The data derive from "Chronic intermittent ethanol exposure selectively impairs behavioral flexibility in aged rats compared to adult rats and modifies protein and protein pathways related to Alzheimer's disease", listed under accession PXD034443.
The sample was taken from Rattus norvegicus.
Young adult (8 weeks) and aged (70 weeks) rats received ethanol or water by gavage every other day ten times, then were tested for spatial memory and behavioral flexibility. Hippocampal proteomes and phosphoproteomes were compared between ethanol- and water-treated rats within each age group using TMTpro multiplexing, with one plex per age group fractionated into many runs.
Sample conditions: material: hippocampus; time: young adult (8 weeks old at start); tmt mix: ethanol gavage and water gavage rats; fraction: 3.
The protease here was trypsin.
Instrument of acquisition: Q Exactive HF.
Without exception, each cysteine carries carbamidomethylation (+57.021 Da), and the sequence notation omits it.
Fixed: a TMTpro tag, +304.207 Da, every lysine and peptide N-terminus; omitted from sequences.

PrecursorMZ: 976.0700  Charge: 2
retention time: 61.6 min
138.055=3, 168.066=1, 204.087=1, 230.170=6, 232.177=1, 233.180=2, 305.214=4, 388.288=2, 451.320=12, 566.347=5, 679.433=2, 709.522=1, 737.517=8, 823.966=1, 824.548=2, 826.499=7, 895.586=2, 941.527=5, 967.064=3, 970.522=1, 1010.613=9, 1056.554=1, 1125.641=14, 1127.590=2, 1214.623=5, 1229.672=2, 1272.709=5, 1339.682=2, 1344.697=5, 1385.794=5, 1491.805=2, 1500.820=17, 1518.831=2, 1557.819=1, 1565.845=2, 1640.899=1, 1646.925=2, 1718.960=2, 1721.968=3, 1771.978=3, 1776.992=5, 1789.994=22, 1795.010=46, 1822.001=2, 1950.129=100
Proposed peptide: KSADDFIDK, 99%
Mods: only the fixed ones; Elemental formula: C69[13C]21H146N14[15N]6O26; Theoretical neutral mass: 1950.1244 Da; Precursor mass error: +0.5 ppm; Matched intensity: 33%; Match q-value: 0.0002; From protein: Nck-associated protein 1 (Nckap1, P55161); Location: 395-403; Species: Rattus norvegicus; Stretches of unproven order: none
Peak labels: 1500.820 [b(8)] | 1125.641 [b(5)] | 451.320 [y(1)] | 1010.613 [b(4)] | 737.517 [b(1)] | 826.499 [y(4)] | 941.527 [y(5)] | 1214.623 [y(8)] | 1272.709 [b(6)] | 1385.794 [b(7)] | 566.347 [y(2)] | 305.214 [tag ion] | 967.064 [prec-H2O++] | 824.548 [b(2)] | 895.586 [b(3)] | 1127.590 [y(7)] | 679.433 [y(3)] | 1056.554 [y(6)] | 709.522 [a(1)]